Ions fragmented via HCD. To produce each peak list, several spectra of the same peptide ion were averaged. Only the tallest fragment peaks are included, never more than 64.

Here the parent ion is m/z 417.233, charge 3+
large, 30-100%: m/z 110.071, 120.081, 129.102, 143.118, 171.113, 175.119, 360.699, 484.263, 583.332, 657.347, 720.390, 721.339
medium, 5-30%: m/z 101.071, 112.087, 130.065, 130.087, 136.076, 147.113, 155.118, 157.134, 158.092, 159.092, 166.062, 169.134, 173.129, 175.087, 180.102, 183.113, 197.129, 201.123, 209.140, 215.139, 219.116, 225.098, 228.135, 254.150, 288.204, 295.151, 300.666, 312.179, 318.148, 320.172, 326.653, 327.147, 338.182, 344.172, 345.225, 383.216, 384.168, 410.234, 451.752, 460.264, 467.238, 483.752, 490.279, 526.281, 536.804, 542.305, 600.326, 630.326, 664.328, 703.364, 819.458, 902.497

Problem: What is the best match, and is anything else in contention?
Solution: LGLM(+15.99)VHVTAHR, 0.99

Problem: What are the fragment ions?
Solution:
immonium H: 110.071
immonium R-NH3: 112.087
a2: 143.118
y1-NH3: 158.092
b2: 171.113
internal VT-CO: 173.129
y1: 175.119
internal VT-H2O: 183.113
internal VT: 201.123
y2-NH3: 295.151
y2: 312.179
internal GLM(+15.99): 318.148
internal HVT-H2O: 320.172
internal HVT: 338.182
y6++: 360.699
y3: 383.216
internal M(+15.99)VH: 384.168
y7++: 410.234
y8-CH4SO++: 451.752
y4-NH3: 467.238
y8++: 483.752
y4: 484.263
y5: 583.332
y6-NH3: 703.364
y6: 720.390
y7: 819.458
y8-CH4SO: 902.497

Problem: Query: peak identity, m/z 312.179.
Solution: Peak m/z 312.179 -> y2: the last 2 residues (HR), charge 1+.

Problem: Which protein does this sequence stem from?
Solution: dCTP deaminase (dcd, P28248), residues 116 to 126.

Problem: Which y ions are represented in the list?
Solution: y1, y2, y3, y4, y5, y6, y7 and y8.

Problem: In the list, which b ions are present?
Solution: b2.